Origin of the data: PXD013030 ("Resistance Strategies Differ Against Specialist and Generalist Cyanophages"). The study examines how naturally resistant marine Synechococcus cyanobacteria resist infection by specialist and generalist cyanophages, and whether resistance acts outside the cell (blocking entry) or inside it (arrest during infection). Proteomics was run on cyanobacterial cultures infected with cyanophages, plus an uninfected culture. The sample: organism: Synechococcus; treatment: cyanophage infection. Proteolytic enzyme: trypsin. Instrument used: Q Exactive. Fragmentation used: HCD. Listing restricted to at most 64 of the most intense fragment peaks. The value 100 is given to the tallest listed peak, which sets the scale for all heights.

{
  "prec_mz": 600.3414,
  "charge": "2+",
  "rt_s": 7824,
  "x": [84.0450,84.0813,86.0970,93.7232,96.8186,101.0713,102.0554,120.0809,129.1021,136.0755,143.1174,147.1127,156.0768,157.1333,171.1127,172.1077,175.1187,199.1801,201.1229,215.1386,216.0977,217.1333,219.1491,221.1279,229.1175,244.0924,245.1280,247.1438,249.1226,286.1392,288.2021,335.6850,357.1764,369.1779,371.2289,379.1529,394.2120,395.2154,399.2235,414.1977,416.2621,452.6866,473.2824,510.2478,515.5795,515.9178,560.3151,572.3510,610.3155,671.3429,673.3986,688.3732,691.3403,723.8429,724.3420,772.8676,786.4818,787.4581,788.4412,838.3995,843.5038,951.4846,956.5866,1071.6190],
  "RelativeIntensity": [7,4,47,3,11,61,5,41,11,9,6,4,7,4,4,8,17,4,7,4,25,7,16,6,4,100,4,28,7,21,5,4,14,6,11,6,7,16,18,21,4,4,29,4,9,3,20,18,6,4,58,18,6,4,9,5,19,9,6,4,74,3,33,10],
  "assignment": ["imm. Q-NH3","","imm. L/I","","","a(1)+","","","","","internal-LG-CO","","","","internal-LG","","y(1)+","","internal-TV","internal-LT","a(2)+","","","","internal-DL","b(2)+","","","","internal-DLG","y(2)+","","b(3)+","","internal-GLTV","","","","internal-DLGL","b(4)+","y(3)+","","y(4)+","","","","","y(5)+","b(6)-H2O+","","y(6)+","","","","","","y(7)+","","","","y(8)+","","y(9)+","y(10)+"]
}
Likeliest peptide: (cam)-ADLGLTVGQIR (confidence 85%)
Modified residues: carbamidomethylation on the N-terminus
Chemical formula: C51H90N16O17
Precursor error: +1.1 ppm
Explained intensity: 65%
Cleavages seen: 10 of 10
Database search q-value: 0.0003